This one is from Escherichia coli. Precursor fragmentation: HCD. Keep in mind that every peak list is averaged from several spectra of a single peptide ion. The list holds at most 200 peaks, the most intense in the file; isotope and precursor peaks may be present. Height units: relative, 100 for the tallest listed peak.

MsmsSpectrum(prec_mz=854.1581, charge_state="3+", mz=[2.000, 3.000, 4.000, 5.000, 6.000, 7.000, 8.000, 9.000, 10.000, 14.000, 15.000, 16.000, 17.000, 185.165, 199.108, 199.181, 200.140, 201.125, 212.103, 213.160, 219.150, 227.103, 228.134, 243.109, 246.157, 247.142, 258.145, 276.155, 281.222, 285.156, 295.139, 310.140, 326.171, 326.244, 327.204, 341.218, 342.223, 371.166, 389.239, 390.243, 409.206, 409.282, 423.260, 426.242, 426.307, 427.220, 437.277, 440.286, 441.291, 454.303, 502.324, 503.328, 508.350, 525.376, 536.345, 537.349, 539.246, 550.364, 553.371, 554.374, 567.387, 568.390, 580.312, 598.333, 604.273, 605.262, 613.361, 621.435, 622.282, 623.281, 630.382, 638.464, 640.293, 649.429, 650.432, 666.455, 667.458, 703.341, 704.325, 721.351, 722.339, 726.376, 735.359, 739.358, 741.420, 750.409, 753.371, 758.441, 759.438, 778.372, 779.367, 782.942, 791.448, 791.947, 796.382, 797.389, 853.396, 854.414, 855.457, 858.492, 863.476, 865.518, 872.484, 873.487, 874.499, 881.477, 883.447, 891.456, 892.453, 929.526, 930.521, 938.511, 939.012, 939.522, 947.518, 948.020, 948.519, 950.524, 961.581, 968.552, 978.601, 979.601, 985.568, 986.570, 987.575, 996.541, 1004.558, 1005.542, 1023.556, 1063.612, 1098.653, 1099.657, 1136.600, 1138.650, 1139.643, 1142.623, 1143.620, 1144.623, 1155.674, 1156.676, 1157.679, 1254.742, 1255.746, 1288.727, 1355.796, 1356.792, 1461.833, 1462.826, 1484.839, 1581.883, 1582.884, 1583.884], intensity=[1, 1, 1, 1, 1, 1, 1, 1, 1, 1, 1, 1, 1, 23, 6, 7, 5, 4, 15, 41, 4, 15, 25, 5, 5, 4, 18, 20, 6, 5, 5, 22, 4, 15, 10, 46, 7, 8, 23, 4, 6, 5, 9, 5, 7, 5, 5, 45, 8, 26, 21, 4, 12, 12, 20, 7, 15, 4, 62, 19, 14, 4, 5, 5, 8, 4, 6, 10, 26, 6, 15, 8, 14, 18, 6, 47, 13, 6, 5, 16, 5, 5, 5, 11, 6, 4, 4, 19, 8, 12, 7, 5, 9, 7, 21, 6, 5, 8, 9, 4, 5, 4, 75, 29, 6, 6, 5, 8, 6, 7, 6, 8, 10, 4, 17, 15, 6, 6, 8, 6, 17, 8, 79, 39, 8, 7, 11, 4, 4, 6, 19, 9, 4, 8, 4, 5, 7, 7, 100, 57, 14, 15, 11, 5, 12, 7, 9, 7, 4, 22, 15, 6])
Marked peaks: 1155.674 is y10, 985.568 is y8, 872.484 is y7, 553.371 is b5, 1156.676 is y10 isotope, 666.455 is b6, 341.218 is internal LIN, 440.286 is b4, 213.160 is b2, 986.570 is y8 isotope, 873.487 is y7 isotope, 454.303 is internal LINL, 228.134 is internal IN, 389.239 is y3, 185.165 is a2, 1581.883 is y14, 502.324 is y4, 536.345 is b5-NH3, 276.155 is y2, 1098.653 is y9, 758.441 is y6, 554.374 is b5 isotope, 258.145 is y2-H2O, 649.429 is b6-NH3, 1254.742 is y11, 630.382 is y5, 1582.884 is y14 isotope, 326.244 is b3, 227.103 is internal PE, 1157.679 is y10 2nd isotope, 667.458 is b6 isotope, 1355.796 is y12, 525.376 is a5, 1004.558 is y18²⁺, 1255.746 is y11 isotope, 1099.657 is y9 isotope, 423.260 is b4-NH3, 791.448 is y14²⁺, 441.291 is b4 isotope, 987.575 is y8 2nd isotope, 961.581 is b9-H2O, 759.438 is y6 isotope, 638.464 is a6, 371.166 is internal NQQ, 1138.650 is y10-NH3, 791.947 is y14²⁺ isotope, 1356.792 is y12 isotope, 537.349 is b5-NH3 isotope, 342.223 is internal LIN isotope, 650.432 is b6-NH3 isotope, 874.499 is y7 2nd isotope, 199.108 is internal TP, 741.420 is y6-NH3, 613.361 is y5-NH3, 1583.884 is y14 2nd isotope, 200.140 is internal IN-CO, 243.109 is internal NQ, 427.220 is internal LPN(+0.98)T, 1288.727 is b12-H2O, 201.125 is internal TV, 1139.643 is y10-NH3 isotope, 326.171 is internal LPN(+0.98), 503.328 is y4 isotope, 390.243 is y3 isotope, 1484.839 is y13
Peptide matches:
* VLINLLPN(+0.98)TPETVGIINQQLLEK, almost certain
Modifications: deamidation on N8; Formula: C116H198N28O36; Calculated monoisotopic mass: 2559.4524 Da; Protein: Glyoxylate/hydroxypyruvate reductase A (ghrA, P75913); Protein positions: 193-215; Species: Escherichia coli; Order taken from the database: V1-L2, P7-T9, E22-K23